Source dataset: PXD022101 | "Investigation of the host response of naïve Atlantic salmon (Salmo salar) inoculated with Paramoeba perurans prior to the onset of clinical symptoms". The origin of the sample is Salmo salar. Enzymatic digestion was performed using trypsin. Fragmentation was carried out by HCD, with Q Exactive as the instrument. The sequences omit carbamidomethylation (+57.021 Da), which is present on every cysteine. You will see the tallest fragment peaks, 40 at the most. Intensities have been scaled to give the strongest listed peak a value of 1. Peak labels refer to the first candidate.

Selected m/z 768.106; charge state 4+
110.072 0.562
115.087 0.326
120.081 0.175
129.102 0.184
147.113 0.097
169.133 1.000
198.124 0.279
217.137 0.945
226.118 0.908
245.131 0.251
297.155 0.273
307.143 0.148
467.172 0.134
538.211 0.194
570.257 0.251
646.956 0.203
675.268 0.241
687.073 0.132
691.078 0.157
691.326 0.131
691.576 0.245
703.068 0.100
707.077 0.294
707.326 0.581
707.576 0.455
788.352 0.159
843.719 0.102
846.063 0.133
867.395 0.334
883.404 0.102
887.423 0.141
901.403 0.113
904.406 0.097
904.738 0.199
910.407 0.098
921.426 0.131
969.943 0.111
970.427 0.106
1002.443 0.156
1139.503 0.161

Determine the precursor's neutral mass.
3068.395 Da, which is the difference m/z − 1.00728 multiplied by 4.

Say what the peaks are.
  110.072 H immonium
  120.081 F immonium
  129.102 y1-H2O
  147.113 y1
  198.124 internal PQ-CO
  217.137 a2
  226.118 internal PQ
  245.131 b2
  297.155 internal PQA
  307.143 y2
  467.172 y3
  538.211 y4
  570.257 y9^2
  646.956 y16^3
  675.268 y5
  707.077 y24^4
  707.326 y24^4 13C
  707.576 y24^4 13C2
  788.352 y6
  843.719 y21^3
  867.395 y22^3
  887.423 y7
  901.403 y15^2
  969.943 y16^2
  1002.443 y8
  1139.503 y9

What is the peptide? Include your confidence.
IMPQASFDQLHM[+15.9949]VSETVHDVLHACCK (0.99)